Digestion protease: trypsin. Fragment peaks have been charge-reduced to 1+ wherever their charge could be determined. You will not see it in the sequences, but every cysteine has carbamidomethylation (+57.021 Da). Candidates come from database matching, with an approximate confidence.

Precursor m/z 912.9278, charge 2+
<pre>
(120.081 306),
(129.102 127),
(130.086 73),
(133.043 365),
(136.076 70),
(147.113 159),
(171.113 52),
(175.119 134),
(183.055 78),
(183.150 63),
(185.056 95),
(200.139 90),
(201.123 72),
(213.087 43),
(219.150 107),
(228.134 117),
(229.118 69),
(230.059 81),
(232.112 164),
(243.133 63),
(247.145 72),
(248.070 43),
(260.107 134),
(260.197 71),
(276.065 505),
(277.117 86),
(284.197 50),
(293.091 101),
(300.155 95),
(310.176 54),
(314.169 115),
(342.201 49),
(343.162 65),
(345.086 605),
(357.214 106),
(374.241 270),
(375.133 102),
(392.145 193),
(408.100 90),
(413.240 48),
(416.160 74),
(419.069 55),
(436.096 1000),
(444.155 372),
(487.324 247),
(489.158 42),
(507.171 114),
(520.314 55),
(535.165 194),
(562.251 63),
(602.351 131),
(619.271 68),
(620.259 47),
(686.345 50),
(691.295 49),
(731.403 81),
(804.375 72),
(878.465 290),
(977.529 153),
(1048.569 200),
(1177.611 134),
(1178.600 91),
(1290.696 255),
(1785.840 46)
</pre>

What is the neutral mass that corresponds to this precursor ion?
That works out to 1823.841 Da: (m/z − 1.00728) × 2.

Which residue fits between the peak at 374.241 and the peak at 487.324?
Here the gap is 113.083, a match for leucine or isoleucine (L/I) with its residue mass of 113.084.

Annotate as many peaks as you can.
120.081 immonium F
129.102 y1-H2O
130.086 y1-NH3
133.043 a1
147.113 y1
171.113 int. AV
200.139 int. IN-CO
201.123 int. DI-CO
219.150 int. VF-CO
228.134 int. IN
229.118 int. DI
232.112 int. CV-CO
243.133 int. IE
247.145 int. VF
248.070 a2
260.107 int. CV
260.197 y2
276.065 b2
277.117 int. FE
300.155 int. EAV
314.169 int. IEA
342.201 int. VIE
343.162 int. DIN
357.214 y3-NH3
374.241 y3
375.133 int. DCV
392.145 int. FED
408.100 a3
413.240 int. VIEA
436.096 b3
487.324 y4
507.171 a4
535.165 b4
602.351 y5
878.465 y7
977.529 y8
1048.569 y9
1177.611 y10
1290.696 y11

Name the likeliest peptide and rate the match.
CDCVIEAVFEDINIK
Confidence: 99%